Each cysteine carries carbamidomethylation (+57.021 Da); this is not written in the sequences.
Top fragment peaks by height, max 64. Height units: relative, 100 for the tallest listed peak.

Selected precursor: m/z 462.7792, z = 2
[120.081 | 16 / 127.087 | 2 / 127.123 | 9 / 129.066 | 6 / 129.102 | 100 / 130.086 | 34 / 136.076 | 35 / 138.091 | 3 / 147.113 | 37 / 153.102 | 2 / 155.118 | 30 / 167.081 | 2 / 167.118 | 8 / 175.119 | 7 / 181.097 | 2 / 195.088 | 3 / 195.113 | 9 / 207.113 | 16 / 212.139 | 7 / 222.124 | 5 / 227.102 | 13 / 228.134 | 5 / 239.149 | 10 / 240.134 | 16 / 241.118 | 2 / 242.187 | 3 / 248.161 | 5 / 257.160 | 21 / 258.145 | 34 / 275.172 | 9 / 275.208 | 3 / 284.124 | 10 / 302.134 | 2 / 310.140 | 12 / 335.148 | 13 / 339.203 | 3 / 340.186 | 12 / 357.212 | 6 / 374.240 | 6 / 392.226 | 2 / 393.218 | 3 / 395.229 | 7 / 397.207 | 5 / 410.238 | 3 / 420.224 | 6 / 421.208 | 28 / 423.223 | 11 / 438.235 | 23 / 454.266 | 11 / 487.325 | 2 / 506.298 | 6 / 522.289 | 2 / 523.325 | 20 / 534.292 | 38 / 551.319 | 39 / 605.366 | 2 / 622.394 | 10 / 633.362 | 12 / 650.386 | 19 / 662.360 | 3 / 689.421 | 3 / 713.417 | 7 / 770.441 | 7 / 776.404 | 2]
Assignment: (+26)-KGPEIVQK
Confidence in the match: probable, 90%
Next best: none
Mods: an acetaldehyde adduct on the N-terminus
Calculated monoisotopic mass: 923.5440 Da
Bonds covered: 6 of 7
Observed mass: 923.544 Da
Fragment assignments: 127.123 -> a1, 129.102 -> y1-H2O, 130.086 -> y1-NH3, 147.113 -> y1, 155.118 -> b1, 195.113 -> b2-NH3, 212.139 -> b2, 227.102 -> internal-PE, 228.134 -> internal-VQ, 257.160 -> y2-H2O, 258.145 -> y2-NH3, 275.172 -> y2, 284.124 -> internal-GPE, 340.186 -> internal-PEI, 357.212 -> y6^2, 374.240 -> y3, 397.207 -> internal-GPEI, 410.238 -> a4, 420.224 -> b4-H2O, 421.208 -> b4-NH3, 438.235 -> b4, 454.266 -> p-NH3^2, 487.325 -> y4, 523.325 -> a5, 534.292 -> b5-NH3, 551.319 -> b5, 622.394 -> a6, 633.362 -> b6-NH3, 650.386 -> b6, 713.417 -> y6, 770.441 -> y7

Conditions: The sample was taken from Treponema denticola ATCC 35405. Recorded for this sample: strain: ATCC 35405. Proteolysis was carried out with trypsin. Spectra from Q Exactive.